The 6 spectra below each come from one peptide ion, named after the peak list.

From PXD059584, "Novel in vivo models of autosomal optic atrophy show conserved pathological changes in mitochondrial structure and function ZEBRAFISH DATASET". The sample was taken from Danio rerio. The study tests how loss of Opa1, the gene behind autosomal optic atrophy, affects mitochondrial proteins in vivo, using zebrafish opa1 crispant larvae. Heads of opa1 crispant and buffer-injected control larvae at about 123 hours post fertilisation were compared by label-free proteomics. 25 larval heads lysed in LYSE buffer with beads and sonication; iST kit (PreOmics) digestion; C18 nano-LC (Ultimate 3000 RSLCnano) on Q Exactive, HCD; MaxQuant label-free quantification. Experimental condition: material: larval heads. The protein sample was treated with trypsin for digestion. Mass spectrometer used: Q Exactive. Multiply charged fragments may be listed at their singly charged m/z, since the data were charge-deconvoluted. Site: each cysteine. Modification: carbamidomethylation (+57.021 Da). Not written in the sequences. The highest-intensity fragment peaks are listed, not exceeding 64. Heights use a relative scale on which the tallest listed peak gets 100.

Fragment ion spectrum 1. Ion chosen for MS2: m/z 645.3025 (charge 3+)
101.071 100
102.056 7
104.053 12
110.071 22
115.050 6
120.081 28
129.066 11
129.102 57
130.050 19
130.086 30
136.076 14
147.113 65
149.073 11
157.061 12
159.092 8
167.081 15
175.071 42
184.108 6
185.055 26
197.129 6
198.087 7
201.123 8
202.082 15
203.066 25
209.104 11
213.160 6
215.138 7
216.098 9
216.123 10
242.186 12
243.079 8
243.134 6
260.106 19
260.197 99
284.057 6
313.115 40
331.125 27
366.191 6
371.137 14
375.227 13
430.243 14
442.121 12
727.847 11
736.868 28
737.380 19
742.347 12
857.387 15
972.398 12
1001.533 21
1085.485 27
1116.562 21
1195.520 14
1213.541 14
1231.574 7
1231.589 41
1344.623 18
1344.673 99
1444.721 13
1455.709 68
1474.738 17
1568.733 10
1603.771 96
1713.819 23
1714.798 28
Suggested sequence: DSQMQLDDALRGNDDLK
How sure: firm, 99%
Calculated monoisotopic mass: 1932.8847 Da
Mass error: +0.5 ppm
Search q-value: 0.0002
Interpreted peaks:
101.071,imm(Q)
260.197,y2
1344.673,y12
1603.771,y14
1455.709,y13-NH3
147.113,y1
129.102,y1-H2O
175.071,a2
1231.589,y11
313.115,b3-H2O
130.086,y1-NH3
736.868,y13++
1714.798,y15-NH3
331.125,b3
185.055,b2-H2O
203.066,b2
1713.819,y15-H2O
1116.562,y10
1001.533,y9
260.106,internal QM
375.227,y3
242.186,y2-H2O
104.053,imm(M)
216.098,internal SQ
198.087,internal SQ-H2O

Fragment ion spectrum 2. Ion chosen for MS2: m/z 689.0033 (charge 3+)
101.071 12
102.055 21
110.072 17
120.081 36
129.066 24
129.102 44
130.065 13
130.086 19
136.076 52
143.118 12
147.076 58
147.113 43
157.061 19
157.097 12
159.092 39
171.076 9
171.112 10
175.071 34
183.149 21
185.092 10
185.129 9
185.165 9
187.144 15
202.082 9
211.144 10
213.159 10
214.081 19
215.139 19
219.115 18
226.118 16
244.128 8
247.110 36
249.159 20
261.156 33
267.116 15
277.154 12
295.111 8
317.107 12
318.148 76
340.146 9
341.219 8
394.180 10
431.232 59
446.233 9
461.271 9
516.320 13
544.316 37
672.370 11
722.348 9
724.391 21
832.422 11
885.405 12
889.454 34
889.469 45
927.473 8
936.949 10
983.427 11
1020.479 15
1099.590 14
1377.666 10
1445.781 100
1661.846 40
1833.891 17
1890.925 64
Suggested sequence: SSGGDSEPTNRNALFASINK
How sure: good, 90%
Calculated monoisotopic mass: 2063.9872 Da
Mass error: +0.4 ppm
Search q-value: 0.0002
Interpreted peaks:
1445.781,y13
1890.925,y18
147.076,a2
129.102,y1-H2O
147.113,y1
1661.846,y15
120.081,imm(F)
175.071,b2
261.156,y2
102.055,imm(E)
214.081,b3-H2O
130.086,y1-NH3
157.061,b2-H2O
1833.891,y17
317.107,internal SGGD
461.271,y4
202.082,internal SGG
244.128,y2-NH3

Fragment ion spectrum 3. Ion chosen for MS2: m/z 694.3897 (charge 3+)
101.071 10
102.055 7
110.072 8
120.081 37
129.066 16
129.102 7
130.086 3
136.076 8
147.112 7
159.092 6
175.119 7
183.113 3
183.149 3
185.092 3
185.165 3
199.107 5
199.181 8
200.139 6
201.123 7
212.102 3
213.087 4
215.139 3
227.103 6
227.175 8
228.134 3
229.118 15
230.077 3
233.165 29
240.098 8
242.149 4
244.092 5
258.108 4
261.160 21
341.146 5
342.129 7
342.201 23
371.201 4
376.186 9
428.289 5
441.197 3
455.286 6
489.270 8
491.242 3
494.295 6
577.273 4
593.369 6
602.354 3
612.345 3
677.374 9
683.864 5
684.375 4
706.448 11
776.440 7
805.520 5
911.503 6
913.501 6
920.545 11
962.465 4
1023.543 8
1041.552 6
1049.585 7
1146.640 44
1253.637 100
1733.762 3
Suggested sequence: IFLDLLIPDQHVQFINR
How sure: firm, 99%
Calculated monoisotopic mass: 2080.1469 Da
Mass error: +0.2 ppm
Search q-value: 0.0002
Interpreted peaks:
1253.637,y10
120.081,imm(F)
233.165,a2
342.201,internal LDL
261.160,b2
229.118,internal LD
101.071,imm(Q)
677.374,y5
376.186,internal FLD
489.270,b4
227.175,internal LL
110.072,imm(H)
199.181,internal LL-CO
201.123,internal LD-CO
175.119,y1
776.440,y6
1041.552,y8
913.501,y7
200.139,internal VQ-CO
455.286,internal LDLL
683.864,y11++
341.146,internal PDQ
244.092,internal DQ
213.087,internal PD
577.273,internal PDQHV
228.134,internal VQ
185.092,internal PD-CO
602.354,b5

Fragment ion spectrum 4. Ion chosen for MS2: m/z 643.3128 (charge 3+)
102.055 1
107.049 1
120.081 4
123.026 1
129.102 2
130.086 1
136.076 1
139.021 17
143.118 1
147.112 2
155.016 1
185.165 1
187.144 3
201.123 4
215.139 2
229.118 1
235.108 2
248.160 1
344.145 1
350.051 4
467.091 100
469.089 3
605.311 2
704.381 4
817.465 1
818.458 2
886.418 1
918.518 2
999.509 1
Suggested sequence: M[Oxidation]TDIM[Oxidation]SEGITIVEDITK
How sure: good, 90%
Calculated monoisotopic mass: 1926.9166 Da
Mass error: -0.0 ppm
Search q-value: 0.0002
Interpreted peaks:
704.381,y6
147.112,y1
605.311,y5
129.102,y1-H2O
918.518,y8
248.160,y2
817.465,y7
130.086,y1-NH3
102.055,imm(E)

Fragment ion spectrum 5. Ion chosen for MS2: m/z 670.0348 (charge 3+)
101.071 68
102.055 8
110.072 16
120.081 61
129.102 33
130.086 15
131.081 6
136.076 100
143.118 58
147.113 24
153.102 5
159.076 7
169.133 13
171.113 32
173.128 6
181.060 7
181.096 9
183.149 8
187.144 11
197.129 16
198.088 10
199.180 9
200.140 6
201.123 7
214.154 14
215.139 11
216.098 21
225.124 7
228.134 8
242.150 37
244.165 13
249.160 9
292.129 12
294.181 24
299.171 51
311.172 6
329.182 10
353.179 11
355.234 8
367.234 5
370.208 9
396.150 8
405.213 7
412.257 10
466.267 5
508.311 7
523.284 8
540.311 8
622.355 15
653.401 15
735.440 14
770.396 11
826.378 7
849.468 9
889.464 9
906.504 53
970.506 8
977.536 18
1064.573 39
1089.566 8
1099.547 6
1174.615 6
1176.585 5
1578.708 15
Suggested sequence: GLQIQLYQSAGNLNTLFK
How sure: firm, 99%
Calculated monoisotopic mass: 2007.0789 Da
Mass error: +1.8 ppm
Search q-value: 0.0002
Interpreted peaks:
136.076,imm(Y)
101.071,imm(Q)
120.081,imm(F)
143.118,a2
906.504,y8
299.171,b3
1064.573,y10
242.150,internal LQ
129.102,y1-H2O
171.113,b2
294.181,y2
147.113,y1
216.098,internal QS
977.536,y9
197.129,internal TL-H2O
622.355,y5
653.401,b6
130.086,y1-NH3
214.154,internal LQ-CO
735.440,y6
292.129,internal YQ
187.144,internal TL-CO
215.139,internal TL
198.088,internal QS-H2O
412.257,b4
329.182,internal LNT
370.208,internal QIQ
540.311,b5
355.234,internal LQI
523.284,b5-NH3
228.134,internal NL
508.311,y4
159.076,internal SA
405.213,internal QLY
131.081,internal SA-CO
200.140,internal NL-CO
311.172,internal LNT-H2O
1174.615,y11-H2O
153.102,b2-H2O

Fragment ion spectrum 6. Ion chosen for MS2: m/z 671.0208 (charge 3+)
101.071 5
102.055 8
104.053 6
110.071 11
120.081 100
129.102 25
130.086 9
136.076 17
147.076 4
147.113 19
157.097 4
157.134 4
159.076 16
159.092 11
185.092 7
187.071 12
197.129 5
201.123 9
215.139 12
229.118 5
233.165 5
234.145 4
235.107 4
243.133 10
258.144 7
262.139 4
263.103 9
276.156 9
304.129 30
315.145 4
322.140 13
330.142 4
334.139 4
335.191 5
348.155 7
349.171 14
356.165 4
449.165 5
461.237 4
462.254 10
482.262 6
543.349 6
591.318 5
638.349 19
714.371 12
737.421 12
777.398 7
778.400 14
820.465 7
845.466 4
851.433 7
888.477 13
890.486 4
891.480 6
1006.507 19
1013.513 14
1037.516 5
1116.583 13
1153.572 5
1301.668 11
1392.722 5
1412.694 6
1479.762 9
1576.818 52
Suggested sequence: SSFLPSYIIDVRELDEK
How sure: good, 95%
Calculated monoisotopic mass: 2010.0310 Da
Mass error: +4.8 ppm
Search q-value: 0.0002
Interpreted peaks:
120.081,imm(F)
1576.818,y13
304.129,b3-H2O
129.102,y1-H2O
147.113,y1
136.076,imm(Y)
888.477,y7
1116.583,y9
322.140,b3
215.139,internal EL-CO
243.133,internal EL
276.156,y2
201.123,internal ID-CO
130.086,y1-NH3
1479.762,y12
102.055,imm(E)
348.155,internal PSY
185.092,internal PS
258.144,y2-H2O
229.118,internal ID
1392.722,y11
147.076,a2
157.097,internal PS-CO
845.466,y14++
235.107,internal SF
330.142,internal PSY-H2O
461.237,internal LPSY